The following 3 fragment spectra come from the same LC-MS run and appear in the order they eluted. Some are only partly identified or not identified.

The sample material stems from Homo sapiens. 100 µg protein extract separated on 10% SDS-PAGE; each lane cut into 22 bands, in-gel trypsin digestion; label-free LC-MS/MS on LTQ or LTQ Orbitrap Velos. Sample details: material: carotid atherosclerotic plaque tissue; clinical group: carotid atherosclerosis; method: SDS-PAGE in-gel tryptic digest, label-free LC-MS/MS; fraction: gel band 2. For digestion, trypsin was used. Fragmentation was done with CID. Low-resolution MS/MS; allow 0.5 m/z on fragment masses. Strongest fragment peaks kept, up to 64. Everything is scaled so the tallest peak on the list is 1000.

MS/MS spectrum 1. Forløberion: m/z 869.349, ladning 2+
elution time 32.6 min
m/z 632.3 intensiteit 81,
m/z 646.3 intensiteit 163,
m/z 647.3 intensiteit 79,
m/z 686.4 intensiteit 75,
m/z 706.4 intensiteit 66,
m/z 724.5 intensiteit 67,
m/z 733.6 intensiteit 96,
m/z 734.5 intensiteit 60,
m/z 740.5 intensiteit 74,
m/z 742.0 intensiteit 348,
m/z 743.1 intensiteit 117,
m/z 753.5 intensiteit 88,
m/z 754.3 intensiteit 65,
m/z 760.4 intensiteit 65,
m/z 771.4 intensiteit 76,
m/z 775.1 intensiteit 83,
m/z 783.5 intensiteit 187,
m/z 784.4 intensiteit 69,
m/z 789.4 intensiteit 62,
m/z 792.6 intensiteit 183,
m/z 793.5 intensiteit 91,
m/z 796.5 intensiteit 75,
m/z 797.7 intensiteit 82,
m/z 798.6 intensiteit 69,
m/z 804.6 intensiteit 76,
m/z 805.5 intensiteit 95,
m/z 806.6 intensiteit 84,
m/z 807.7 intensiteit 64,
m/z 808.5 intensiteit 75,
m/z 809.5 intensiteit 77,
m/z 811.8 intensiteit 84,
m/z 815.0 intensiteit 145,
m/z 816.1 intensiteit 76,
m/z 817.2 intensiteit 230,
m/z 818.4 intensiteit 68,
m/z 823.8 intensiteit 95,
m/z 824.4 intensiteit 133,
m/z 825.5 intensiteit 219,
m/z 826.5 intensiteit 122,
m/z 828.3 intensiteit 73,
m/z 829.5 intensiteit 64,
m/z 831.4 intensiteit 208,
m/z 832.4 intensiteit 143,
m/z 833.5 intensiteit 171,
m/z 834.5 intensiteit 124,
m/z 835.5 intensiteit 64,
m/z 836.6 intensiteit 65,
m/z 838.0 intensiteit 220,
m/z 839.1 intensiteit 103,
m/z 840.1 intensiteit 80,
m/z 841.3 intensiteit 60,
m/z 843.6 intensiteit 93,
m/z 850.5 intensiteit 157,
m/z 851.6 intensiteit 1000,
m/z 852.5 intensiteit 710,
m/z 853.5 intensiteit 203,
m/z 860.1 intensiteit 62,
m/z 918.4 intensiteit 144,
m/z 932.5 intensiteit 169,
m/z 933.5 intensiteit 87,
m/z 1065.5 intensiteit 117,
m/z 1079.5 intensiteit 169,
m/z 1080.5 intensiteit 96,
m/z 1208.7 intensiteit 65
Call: GPTC[Carbamidomethyl]NEFTGQC[Carbamidomethyl]HC[Propionamide]R [70%]
Annotation:
m/z 632.3 intensiteit 81 n/a,
m/z 646.3 intensiteit 163 y4,
m/z 647.3 intensiteit 79 y4+i,
m/z 686.4 intensiteit 75 n/a,
m/z 706.4 intensiteit 66 n/a,
m/z 724.5 intensiteit 67 n/a,
m/z 733.6 intensiteit 96 n/a,
m/z 734.5 intensiteit 60 n/a,
m/z 740.5 intensiteit 74 n/a,
m/z 742.0 intensiteit 348 y11²⁺,
m/z 743.1 intensiteit 117 n/a,
m/z 753.5 intensiteit 88 n/a,
m/z 754.3 intensiteit 65 n/a,
m/z 760.4 intensiteit 65 n/a,
m/z 771.4 intensiteit 76 n/a,
m/z 775.1 intensiteit 83 n/a,
m/z 783.5 intensiteit 187 n/a,
m/z 784.4 intensiteit 69 n/a,
m/z 789.4 intensiteit 62 b7-NH3,
m/z 792.6 intensiteit 183 y12²⁺,
m/z 793.5 intensiteit 91 n/a,
m/z 796.5 intensiteit 75 n/a,
m/z 797.7 intensiteit 82 n/a,
m/z 798.6 intensiteit 69 n/a,
m/z 804.6 intensiteit 76 n/a,
m/z 805.5 intensiteit 95 n/a,
m/z 806.6 intensiteit 84 n/a,
m/z 807.7 intensiteit 64 n/a,
m/z 808.5 intensiteit 75 n/a,
m/z 809.5 intensiteit 77 n/a,
m/z 811.8 intensiteit 84 n/a,
m/z 815.0 intensiteit 145 n/a,
m/z 816.1 intensiteit 76 n/a,
m/z 817.2 intensiteit 230 n/a,
m/z 818.4 intensiteit 68 n/a,
m/z 823.8 intensiteit 95 n/a,
m/z 824.4 intensiteit 133 n/a,
m/z 825.5 intensiteit 219 n/a,
m/z 826.5 intensiteit 122 n/a,
m/z 828.3 intensiteit 73 n/a,
m/z 829.5 intensiteit 64 n/a,
m/z 831.4 intensiteit 208 y6,
m/z 832.4 intensiteit 143 y6+i,
m/z 833.5 intensiteit 171 n/a,
m/z 834.5 intensiteit 124 n/a,
m/z 835.5 intensiteit 64 n/a,
m/z 836.6 intensiteit 65 n/a,
m/z 838.0 intensiteit 220 n/a,
m/z 839.1 intensiteit 103 n/a,
m/z 840.1 intensiteit 80 n/a,
m/z 841.3 intensiteit 60 n/a,
m/z 843.6 intensiteit 93 n/a,
m/z 850.5 intensiteit 157 n/a,
m/z 851.6 intensiteit 1000 n/a,
m/z 852.5 intensiteit 710 n/a,
m/z 853.5 intensiteit 203 n/a,
m/z 860.1 intensiteit 62 n/a,
m/z 918.4 intensiteit 144 n/a,
m/z 932.5 intensiteit 169 y7,
m/z 933.5 intensiteit 87 y7+i,
m/z 1065.5 intensiteit 117 n/a,
m/z 1079.5 intensiteit 169 y8,
m/z 1080.5 intensiteit 96 y8+i,
m/z 1208.7 intensiteit 65 y9

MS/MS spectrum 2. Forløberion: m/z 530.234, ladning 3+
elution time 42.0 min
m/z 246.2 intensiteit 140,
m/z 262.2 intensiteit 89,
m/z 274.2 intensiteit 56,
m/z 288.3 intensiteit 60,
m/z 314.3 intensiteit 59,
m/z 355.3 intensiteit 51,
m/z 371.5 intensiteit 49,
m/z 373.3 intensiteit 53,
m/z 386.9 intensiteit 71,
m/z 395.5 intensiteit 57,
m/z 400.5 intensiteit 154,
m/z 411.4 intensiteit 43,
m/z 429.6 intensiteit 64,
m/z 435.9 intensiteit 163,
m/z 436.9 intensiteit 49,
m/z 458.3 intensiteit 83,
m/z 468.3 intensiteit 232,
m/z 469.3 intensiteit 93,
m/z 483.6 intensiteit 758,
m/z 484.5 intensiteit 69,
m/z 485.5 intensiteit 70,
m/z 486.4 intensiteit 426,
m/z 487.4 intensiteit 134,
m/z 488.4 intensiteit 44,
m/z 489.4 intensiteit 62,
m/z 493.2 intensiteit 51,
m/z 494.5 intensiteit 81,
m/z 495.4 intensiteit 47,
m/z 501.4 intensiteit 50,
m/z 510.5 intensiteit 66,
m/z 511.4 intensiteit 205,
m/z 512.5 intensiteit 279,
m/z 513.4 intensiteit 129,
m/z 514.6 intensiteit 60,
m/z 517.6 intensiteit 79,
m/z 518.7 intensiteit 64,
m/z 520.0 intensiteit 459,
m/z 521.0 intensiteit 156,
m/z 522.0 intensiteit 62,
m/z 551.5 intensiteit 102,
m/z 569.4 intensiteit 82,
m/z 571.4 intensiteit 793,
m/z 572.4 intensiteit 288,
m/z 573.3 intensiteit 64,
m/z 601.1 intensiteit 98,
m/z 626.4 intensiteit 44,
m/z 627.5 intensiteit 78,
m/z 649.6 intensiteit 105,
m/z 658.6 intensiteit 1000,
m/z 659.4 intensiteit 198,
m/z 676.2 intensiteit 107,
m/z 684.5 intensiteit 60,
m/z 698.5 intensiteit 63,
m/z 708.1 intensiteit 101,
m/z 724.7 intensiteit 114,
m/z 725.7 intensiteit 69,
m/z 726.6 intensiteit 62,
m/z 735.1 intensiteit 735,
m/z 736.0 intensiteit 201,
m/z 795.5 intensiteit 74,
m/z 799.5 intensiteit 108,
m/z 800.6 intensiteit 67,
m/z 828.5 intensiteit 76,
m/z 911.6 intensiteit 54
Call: C[Propionamide]VDVNEC[Carbamidomethyl]ETGVHR [75%]
Annotation:
m/z 246.2 intensiteit 140 a2,
m/z 262.2 intensiteit 89 n/a,
m/z 274.2 intensiteit 56 b2,
m/z 288.3 intensiteit 60 n/a,
m/z 314.3 intensiteit 59 n/a,
m/z 355.3 intensiteit 51 n/a,
m/z 371.5 intensiteit 49 n/a,
m/z 373.3 intensiteit 53 n/a,
m/z 386.9 intensiteit 71 n/a,
m/z 395.5 intensiteit 57 n/a,
m/z 400.5 intensiteit 154 n/a,
m/z 411.4 intensiteit 43 y3,
m/z 429.6 intensiteit 64 n/a,
m/z 435.9 intensiteit 163 n/a,
m/z 436.9 intensiteit 49 n/a,
m/z 458.3 intensiteit 83 n/a,
m/z 468.3 intensiteit 232 y4,
m/z 469.3 intensiteit 93 y4+i,
m/z 483.6 intensiteit 758 n/a,
m/z 484.5 intensiteit 69 n/a,
m/z 485.5 intensiteit 70 n/a,
m/z 486.4 intensiteit 426 n/a,
m/z 487.4 intensiteit 134 n/a,
m/z 488.4 intensiteit 44 n/a,
m/z 489.4 intensiteit 62 n/a,
m/z 493.2 intensiteit 51 n/a,
m/z 494.5 intensiteit 81 y8²⁺,
m/z 495.4 intensiteit 47 n/a,
m/z 501.4 intensiteit 50 n/a,
m/z 510.5 intensiteit 66 n/a,
m/z 511.4 intensiteit 205 n/a,
m/z 512.5 intensiteit 279 n/a,
m/z 513.4 intensiteit 129 n/a,
m/z 514.6 intensiteit 60 n/a,
m/z 517.6 intensiteit 79 n/a,
m/z 518.7 intensiteit 64 n/a,
m/z 520.0 intensiteit 459 n/a,
m/z 521.0 intensiteit 156 n/a,
m/z 522.0 intensiteit 62 n/a,
m/z 551.5 intensiteit 102 y9²⁺,
m/z 569.4 intensiteit 82 y5,
m/z 571.4 intensiteit 793 n/a,
m/z 572.4 intensiteit 288 n/a,
m/z 573.3 intensiteit 64 n/a,
m/z 601.1 intensiteit 98 y10²⁺,
m/z 626.4 intensiteit 44 n/a,
m/z 627.5 intensiteit 78 n/a,
m/z 649.6 intensiteit 105 n/a,
m/z 658.6 intensiteit 1000 y11²⁺,
m/z 659.4 intensiteit 198 n/a,
m/z 676.2 intensiteit 107 n/a,
m/z 684.5 intensiteit 60 n/a,
m/z 698.5 intensiteit 63 y6,
m/z 708.1 intensiteit 101 y12²⁺ or b12²⁺,
m/z 724.7 intensiteit 114 n/a,
m/z 725.7 intensiteit 69 n/a,
m/z 726.6 intensiteit 62 n/a,
m/z 735.1 intensiteit 735 n/a,
m/z 736.0 intensiteit 201 n/a,
m/z 795.5 intensiteit 74 n/a,
m/z 799.5 intensiteit 108 n/a,
m/z 800.6 intensiteit 67 n/a,
m/z 828.5 intensiteit 76 n/a,
m/z 911.6 intensiteit 54 n/a

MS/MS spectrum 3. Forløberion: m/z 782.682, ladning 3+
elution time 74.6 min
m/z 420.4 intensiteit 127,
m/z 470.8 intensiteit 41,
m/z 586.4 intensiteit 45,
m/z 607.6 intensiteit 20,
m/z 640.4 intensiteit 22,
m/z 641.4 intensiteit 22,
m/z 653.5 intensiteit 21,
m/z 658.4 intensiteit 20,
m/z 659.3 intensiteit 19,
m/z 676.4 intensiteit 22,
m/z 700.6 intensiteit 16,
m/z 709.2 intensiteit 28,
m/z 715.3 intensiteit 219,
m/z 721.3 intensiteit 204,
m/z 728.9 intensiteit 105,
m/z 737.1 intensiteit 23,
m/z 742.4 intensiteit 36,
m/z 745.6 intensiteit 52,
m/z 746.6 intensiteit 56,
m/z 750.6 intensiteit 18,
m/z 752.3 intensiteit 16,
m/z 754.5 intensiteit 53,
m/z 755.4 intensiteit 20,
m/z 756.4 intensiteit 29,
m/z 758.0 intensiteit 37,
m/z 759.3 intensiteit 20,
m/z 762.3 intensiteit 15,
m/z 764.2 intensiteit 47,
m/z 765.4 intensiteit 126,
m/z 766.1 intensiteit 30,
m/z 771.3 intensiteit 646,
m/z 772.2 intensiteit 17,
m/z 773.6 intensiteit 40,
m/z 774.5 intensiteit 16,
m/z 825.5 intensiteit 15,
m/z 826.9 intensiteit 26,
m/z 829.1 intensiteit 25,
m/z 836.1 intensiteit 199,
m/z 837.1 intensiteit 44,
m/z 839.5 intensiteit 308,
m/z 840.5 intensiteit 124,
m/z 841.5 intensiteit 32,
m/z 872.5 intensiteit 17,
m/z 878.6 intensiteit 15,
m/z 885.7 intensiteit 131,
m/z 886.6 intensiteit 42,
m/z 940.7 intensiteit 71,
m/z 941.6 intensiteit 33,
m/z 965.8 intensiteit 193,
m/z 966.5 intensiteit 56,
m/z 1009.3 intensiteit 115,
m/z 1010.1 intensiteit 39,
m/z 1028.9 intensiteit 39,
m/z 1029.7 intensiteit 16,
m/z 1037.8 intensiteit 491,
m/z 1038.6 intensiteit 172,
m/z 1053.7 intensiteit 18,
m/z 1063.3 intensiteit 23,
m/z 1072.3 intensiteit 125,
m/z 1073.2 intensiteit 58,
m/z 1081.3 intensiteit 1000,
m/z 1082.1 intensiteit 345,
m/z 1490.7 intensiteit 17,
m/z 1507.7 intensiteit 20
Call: GQSGSC[Carbamidomethyl]VDVNEC[Carbamidomethyl]LTPGVC[Propionamide]AHGK [70%]
Annotation:
m/z 420.4 intensiteit 127 y8²⁺,
m/z 470.8 intensiteit 41 y9²⁺,
m/z 586.4 intensiteit 45 y5,
m/z 607.6 intensiteit 20 y11²⁺,
m/z 640.4 intensiteit 22 n/a,
m/z 641.4 intensiteit 22 n/a,
m/z 653.5 intensiteit 21 n/a,
m/z 658.4 intensiteit 20 n/a,
m/z 659.3 intensiteit 19 n/a,
m/z 676.4 intensiteit 22 b7,
m/z 700.6 intensiteit 16 n/a,
m/z 709.2 intensiteit 28 n/a,
m/z 715.3 intensiteit 219 n/a,
m/z 721.3 intensiteit 204 y20³⁺,
m/z 728.9 intensiteit 105 y13²⁺,
m/z 737.1 intensiteit 23 n/a,
m/z 742.4 intensiteit 36 y7,
m/z 745.6 intensiteit 52 n/a,
m/z 746.6 intensiteit 56 n/a,
m/z 750.6 intensiteit 18 n/a,
m/z 752.3 intensiteit 16 n/a,
m/z 754.5 intensiteit 53 b14²⁺,
m/z 755.4 intensiteit 20 n/a,
m/z 756.4 intensiteit 29 n/a,
m/z 758.0 intensiteit 37 n/a,
m/z 759.3 intensiteit 20 n/a,
m/z 762.3 intensiteit 15 n/a,
m/z 764.2 intensiteit 47 n/a,
m/z 765.4 intensiteit 126 n/a,
m/z 766.1 intensiteit 30 n/a,
m/z 771.3 intensiteit 646 n/a,
m/z 772.2 intensiteit 17 n/a,
m/z 773.6 intensiteit 40 n/a,
m/z 774.5 intensiteit 16 n/a,
m/z 825.5 intensiteit 15 n/a,
m/z 826.9 intensiteit 26 n/a,
m/z 829.1 intensiteit 25 n/a,
m/z 836.1 intensiteit 199 y15²⁺,
m/z 837.1 intensiteit 44 n/a,
m/z 839.5 intensiteit 308 y8,
m/z 840.5 intensiteit 124 y8+i,
m/z 841.5 intensiteit 32 n/a,
m/z 872.5 intensiteit 17 n/a,
m/z 878.6 intensiteit 15 n/a,
m/z 885.7 intensiteit 131 y16²⁺,
m/z 886.6 intensiteit 42 n/a,
m/z 940.7 intensiteit 71 y9,
m/z 941.6 intensiteit 33 y9+i,
m/z 965.8 intensiteit 193 y17²⁺,
m/z 966.5 intensiteit 56 n/a,
m/z 1009.3 intensiteit 115 y18²⁺,
m/z 1010.1 intensiteit 39 n/a,
m/z 1028.9 intensiteit 39 n/a,
m/z 1029.7 intensiteit 16 n/a,
m/z 1037.8 intensiteit 491 y19²⁺,
m/z 1038.6 intensiteit 172 n/a,
m/z 1053.7 intensiteit 18 n/a,
m/z 1063.3 intensiteit 23 n/a,
m/z 1072.3 intensiteit 125 b20²⁺ or y20-H2O²⁺,
m/z 1073.2 intensiteit 58 n/a,
m/z 1081.3 intensiteit 1000 y20²⁺,
m/z 1082.1 intensiteit 345 n/a,
m/z 1490.7 intensiteit 17 n/a,
m/z 1507.7 intensiteit 20 b14